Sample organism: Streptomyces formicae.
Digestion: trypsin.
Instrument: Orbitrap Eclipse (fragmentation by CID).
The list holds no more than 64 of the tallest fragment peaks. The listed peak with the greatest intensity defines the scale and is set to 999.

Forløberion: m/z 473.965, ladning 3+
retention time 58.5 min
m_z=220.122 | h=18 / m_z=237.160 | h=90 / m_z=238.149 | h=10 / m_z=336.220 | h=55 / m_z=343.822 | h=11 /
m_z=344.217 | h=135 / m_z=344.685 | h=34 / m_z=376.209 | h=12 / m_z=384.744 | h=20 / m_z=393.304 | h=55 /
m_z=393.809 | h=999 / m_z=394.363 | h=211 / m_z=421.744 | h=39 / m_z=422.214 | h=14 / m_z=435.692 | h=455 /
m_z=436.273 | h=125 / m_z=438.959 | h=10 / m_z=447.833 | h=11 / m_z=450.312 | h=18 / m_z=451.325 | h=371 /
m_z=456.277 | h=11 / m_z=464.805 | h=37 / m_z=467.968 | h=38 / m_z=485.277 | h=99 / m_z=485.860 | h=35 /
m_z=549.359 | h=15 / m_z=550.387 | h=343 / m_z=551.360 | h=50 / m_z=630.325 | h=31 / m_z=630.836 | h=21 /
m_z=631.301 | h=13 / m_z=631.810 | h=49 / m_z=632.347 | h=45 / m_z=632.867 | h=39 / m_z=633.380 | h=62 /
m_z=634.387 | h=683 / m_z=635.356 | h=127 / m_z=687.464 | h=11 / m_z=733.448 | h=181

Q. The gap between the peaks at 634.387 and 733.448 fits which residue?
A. A residue mass of 99.068, that of valine (V), matches the observed gap of 99.061.

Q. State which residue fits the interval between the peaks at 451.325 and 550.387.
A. The peaks are 99.062 apart, matching valine (V) with residue mass 99.068.

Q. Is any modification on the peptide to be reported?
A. Yes. The peptide carries the following: a TMTpro tag on the N-terminus and a TMTpro tag on K7.

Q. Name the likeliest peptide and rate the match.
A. (tmtpro)-TLDVHVK(tmtpro)
Reliability: 0.99

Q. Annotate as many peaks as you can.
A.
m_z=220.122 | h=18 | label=unknown / m_z=237.160 | h=90 | label=unknown / m_z=238.149 | h=10 | label=unknown / m_z=336.220 | h=55 | label=unknown / m_z=343.822 | h=11 | label=unknown /
m_z=344.217 | h=135 | label=y3++ / m_z=344.685 | h=34 | label=unknown / m_z=376.209 | h=12 | label=unknown / m_z=384.744 | h=20 | label=unknown / m_z=393.304 | h=55 | label=unknown /
m_z=393.809 | h=999 | label=unknown / m_z=394.363 | h=211 | label=unknown / m_z=421.744 | h=39 | label=unknown / m_z=422.214 | h=14 | label=unknown / m_z=435.692 | h=455 | label=unknown /
m_z=436.273 | h=125 | label=unknown / m_z=438.959 | h=10 | label=unknown / m_z=447.833 | h=11 | label=unknown / m_z=450.312 | h=18 | label=unknown / m_z=451.325 | h=371 | label=y1 /
m_z=456.277 | h=11 | label=unknown / m_z=464.805 | h=37 | label=unknown / m_z=467.968 | h=38 | label=prec-H2O+++ / m_z=485.277 | h=99 | label=b6++ / m_z=485.860 | h=35 | label=unknown /
m_z=549.359 | h=15 | label=unknown / m_z=550.387 | h=343 | label=y2 / m_z=551.360 | h=50 | label=unknown / m_z=630.325 | h=31 | label=unknown / m_z=630.836 | h=21 | label=unknown /
m_z=631.301 | h=13 | label=unknown / m_z=631.810 | h=49 | label=unknown / m_z=632.347 | h=45 | label=unknown / m_z=632.867 | h=39 | label=unknown / m_z=633.380 | h=62 | label=unknown /
m_z=634.387 | h=683 | label=b3 / m_z=635.356 | h=127 | label=unknown / m_z=687.464 | h=11 | label=y3 / m_z=733.448 | h=181 | label=b4

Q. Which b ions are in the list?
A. b3, b4 and b6.

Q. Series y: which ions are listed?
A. y1, y2 and y3.

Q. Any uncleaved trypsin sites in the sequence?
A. No missed sites.